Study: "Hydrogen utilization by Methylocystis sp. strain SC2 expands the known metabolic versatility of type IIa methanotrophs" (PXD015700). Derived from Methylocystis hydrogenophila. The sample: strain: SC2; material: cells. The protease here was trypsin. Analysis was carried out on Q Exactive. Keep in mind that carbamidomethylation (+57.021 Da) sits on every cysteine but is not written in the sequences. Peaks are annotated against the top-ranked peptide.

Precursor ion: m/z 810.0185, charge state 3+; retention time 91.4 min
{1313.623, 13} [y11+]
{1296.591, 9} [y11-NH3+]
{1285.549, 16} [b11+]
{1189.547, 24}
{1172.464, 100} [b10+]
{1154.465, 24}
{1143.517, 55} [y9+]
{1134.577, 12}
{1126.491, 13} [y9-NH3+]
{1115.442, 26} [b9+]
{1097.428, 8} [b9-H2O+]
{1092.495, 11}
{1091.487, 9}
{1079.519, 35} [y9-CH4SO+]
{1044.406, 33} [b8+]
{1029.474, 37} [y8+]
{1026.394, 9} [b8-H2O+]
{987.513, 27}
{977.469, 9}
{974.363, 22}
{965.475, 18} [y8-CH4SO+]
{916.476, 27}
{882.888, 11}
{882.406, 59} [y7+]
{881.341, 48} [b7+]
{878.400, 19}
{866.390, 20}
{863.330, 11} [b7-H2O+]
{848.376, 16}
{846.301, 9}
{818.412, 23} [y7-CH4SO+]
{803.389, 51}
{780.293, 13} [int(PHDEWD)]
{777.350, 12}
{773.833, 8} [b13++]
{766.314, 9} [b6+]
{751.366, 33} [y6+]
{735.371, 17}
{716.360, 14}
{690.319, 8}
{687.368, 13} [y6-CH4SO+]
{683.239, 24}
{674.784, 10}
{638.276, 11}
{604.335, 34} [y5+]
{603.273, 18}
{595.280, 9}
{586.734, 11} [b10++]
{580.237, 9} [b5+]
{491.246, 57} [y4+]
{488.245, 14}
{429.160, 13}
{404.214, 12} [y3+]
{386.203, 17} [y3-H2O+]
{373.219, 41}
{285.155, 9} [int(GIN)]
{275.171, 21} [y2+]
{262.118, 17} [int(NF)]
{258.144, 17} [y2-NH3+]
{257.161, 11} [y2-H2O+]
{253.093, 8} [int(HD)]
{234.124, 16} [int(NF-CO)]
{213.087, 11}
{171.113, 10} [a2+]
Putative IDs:
  TPHDEWDYAGINFMM[Oxidation]LSEQK	55%
  TPHDEWDYAGINFM[Oxidation]MLSEQK	35%
Observed mass: 2427.034 Da